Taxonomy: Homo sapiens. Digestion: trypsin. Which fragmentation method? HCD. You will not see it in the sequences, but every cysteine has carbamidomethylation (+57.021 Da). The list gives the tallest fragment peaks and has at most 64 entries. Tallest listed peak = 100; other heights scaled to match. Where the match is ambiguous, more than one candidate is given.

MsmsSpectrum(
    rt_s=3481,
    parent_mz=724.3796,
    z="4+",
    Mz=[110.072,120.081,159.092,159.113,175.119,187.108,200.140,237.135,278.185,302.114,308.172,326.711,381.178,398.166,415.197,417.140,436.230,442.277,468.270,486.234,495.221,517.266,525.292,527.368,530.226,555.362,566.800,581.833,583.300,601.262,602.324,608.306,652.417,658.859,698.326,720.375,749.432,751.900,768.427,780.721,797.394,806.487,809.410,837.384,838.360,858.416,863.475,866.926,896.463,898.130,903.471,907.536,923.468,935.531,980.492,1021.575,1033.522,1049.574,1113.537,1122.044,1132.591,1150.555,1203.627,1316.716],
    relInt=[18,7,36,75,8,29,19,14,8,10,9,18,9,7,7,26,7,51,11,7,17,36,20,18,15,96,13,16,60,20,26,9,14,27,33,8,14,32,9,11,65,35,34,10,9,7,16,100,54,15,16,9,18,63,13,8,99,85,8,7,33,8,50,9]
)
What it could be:
#1 SVVRLPPGENIDDWIAVHVVDFFNR: 99%
Modifications: none
Calculated monoisotopic mass: 2893.4875 Da
Matched intensity: 92%
Protein's organism: Homo sapiens
Fragment matches:
mz,ion
110.072,Imm-H
120.081,Imm-F
159.092,Imm-W
159.113,a2
175.119,y1
187.108,b2
237.135,int VH
278.185,b5^2+
302.114,int DW
308.172,int AVH
326.711,b6^2+
381.178,int PPGE
398.166,int PGEN
415.197,int DWI
417.140,int DDW
436.230,y3
442.277,b4
468.270,b9^2+
486.234,int DWIA
495.221,int PPGEN
517.266,y8^2+
525.292,b10^2+
527.368,a5
530.226,int IDDW
555.362,b5
566.800,y9^2+
581.833,b11^2+
583.300,y4
602.324,y10^2+
608.306,int PPGENI
652.417,b6
658.859,y11^2+
698.326,y5
751.900,y12^2+
780.721,y20^3+
797.394,y6
806.487,b8
809.410,y13^2+
858.416,y14-17^2+
866.926,y14^2+
896.463,y7
903.471,y23^3+
907.536,a9
923.468,y15^2+
935.531,b9
980.492,y16^2+
1021.575,a10
1033.522,y8
1049.574,b10
1113.537,y19-17^2+
1122.044,y19^2+
1132.591,y9
1203.627,y10
1316.716,y11